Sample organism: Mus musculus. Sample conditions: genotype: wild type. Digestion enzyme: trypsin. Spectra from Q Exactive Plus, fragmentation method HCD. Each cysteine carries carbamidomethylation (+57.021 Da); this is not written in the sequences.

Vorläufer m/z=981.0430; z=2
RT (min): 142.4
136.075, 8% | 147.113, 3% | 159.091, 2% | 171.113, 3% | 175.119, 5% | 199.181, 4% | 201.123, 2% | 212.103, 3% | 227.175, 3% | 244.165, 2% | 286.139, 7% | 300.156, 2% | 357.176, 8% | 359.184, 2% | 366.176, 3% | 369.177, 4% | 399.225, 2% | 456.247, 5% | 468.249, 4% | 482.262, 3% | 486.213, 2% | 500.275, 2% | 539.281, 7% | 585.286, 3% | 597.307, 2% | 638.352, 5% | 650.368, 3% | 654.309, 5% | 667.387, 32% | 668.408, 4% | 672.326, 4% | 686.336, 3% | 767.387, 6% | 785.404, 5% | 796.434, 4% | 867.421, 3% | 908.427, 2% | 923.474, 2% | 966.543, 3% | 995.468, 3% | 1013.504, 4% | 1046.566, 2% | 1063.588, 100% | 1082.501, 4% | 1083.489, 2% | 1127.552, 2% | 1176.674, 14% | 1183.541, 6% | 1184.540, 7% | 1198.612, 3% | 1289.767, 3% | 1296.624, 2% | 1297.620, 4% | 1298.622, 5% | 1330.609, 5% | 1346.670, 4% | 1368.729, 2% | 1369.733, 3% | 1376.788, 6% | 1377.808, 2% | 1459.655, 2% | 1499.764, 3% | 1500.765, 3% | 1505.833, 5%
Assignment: ADVAVESLIPGLEPPVAQR
Probability correct: 99%
Runners-up: none
PTMs: none | Molecular formula: C87H145N23O28 | Error: +4.3 ppm | Share of listed intensity explained: 64% | Protein match: AP2-associated protein kinase 1 (Aak1, Q3UHJ0) | Protein positions: 823-841 | Taxon: Mus musculus | Neutral mass: 1960.071 Da | Order not shown by the fragments: A1-V3, G11-L12, P14-Q18
Annotation:
136.075, 8% [?] | 147.113, 3% [?] | 159.091, 2% [?] | 171.113, 3% [internal VA] | 175.119, 5% [y1] | 199.181, 4% [internal LI-CO] | 201.123, 2% [internal SL] | 212.103, 3% [?] | 227.175, 3% [internal LI] | 244.165, 2% [?] | 286.139, 7% [b3] | 300.156, 2% [internal AVE] | 357.176, 8% [b4] | 359.184, 2% [?] | 366.176, 3% [?] | 369.177, 4% [?] | 399.225, 2% [internal VAVE] | 456.247, 5% [b5] | 468.249, 4% [?] | 482.262, 3% [?] | 486.213, 2% [?] | 500.275, 2% [?] | 539.281, 7% [?] | 585.286, 3% [b6] | 597.307, 2% [?] | 638.352, 5% [?] | 650.368, 3% [y6-NH3] | 654.309, 5% [b7-H2O] | 667.387, 32% [y6] | 668.408, 4% [?] | 672.326, 4% [b7] | 686.336, 3% [?] | 767.387, 6% [b8-H2O] | 785.404, 5% [b8] | 796.434, 4% [y7] | 867.421, 3% [?] | 908.427, 2% [?] | 923.474, 2% [?] | 966.543, 3% [y9] | 995.468, 3% [?] | 1013.504, 4% [?] | 1046.566, 2% [y10-NH3] | 1063.588, 100% [y10] | 1082.501, 4% [?] | 1083.489, 2% [?] | 1127.552, 2% [?] | 1176.674, 14% [y11] | 1183.541, 6% [?] | 1184.540, 7% [?] | 1198.612, 3% [?] | 1289.767, 3% [y12] | 1296.624, 2% [?] | 1297.620, 4% [?] | 1298.622, 5% [?] | 1330.609, 5% [?] | 1346.670, 4% [?] | 1368.729, 2% [?] | 1369.733, 3% [?] | 1376.788, 6% [y13] | 1377.808, 2% [?] | 1459.655, 2% [?] | 1499.764, 3% [?] | 1500.765, 3% [?] | 1505.833, 5% [y14]